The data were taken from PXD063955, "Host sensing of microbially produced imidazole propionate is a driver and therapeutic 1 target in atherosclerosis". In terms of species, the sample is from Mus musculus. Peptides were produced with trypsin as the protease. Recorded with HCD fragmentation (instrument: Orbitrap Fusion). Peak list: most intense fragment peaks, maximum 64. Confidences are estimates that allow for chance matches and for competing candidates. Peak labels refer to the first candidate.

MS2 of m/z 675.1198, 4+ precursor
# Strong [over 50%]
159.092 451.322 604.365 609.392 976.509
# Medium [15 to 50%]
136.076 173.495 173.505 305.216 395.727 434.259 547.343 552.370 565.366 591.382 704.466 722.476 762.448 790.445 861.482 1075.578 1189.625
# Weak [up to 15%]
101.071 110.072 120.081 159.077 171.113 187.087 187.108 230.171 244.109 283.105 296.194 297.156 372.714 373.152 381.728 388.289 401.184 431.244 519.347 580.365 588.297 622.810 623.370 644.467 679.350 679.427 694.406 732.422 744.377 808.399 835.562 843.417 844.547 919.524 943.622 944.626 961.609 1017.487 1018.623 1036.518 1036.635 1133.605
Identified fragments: 451.322 is y(1) +K[+304.2071] | 552.370 is y(2) +T | 609.392 is y(3) +G | 722.476 is y(4) +L | 835.562 is y(5) +I | 1036.635 is y(8) +GGS | 434.259 is b(1) +[+304.2071]-E | 547.343 is b(2) +I | 604.365 is b(3) +G | 790.445 is b(4) +W | 861.482 is b(5) +A | 976.509 is b(6) +D | 1075.578 is b(7) +V | 1189.625 is b(9) +GG | 591.382 is y(3)-H2O | 296.194 is y(3)-H2O++ | 704.466 is y(4)-H2O | 961.609 is y(7)-H2O | 1018.623 is y(8)-H2O | 519.347 is a(2) | 762.448 is a(4) | 159.077 is int. TG | 171.113 is int. IG | 244.109 is int. GW | 373.152 is int. WAD | 101.071 is imm Q | 159.092 is imm W | 305.216 is tag ion
Proposed sequence: [+304.2071]-EIGWADVGGWTGQGGSILGTK[+304.2071]
Estimated probability: 99%
PTMs: a TMTpro tag on the N-terminus and a TMTpro tag on K21
Elemental formula: C109[13C]14H191N27[15N]4O36
Theoretical neutral mass: 2696.4419 Da
Share of listed intensity explained: 69%
Source protein: ATP-dependent 6-phosphofructokinase, platelet type (Pfkp, Q9WUA3)
Residues: 459-479
Protein's organism: Mus musculus